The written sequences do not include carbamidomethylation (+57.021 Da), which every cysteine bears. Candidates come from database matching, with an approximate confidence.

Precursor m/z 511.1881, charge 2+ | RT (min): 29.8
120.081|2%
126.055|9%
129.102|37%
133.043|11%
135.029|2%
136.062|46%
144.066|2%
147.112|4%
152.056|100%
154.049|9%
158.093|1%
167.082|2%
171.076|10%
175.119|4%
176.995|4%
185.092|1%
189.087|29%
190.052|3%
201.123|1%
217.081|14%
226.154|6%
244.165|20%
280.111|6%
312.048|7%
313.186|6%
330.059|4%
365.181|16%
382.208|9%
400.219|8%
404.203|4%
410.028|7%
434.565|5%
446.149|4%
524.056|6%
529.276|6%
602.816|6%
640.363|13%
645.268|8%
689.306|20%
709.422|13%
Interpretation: SECFSS[+79.9663]PK
Probability: 0.85
Theoretical neutral mass: 1020.3624 Da
Precursor mass error: -0.7 ppm
Explained intensity: 31%
Protein match: ORC ubiquitin ligase 1 (OBI1, Q5W0B1)
Residues the ladder does not order: S1-E2, F4-S6
Assigned peaks: Imm-F = 120.081, y1-H2O = 129.102, Imm-C(cam) = 133.043, y1 = 147.112, a2 = 189.087, b2 = 217.081, y2-H2O = 226.154, y2 = 244.165, y3-H3PO4 = 313.186, y4-H3PO4 = 400.219, y5 = 645.268

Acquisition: This one is from Homo sapiens. Sample details: material: cancer cell line. Enzyme used for proteolysis: trypsin. Instrument used: Q Exactive Plus.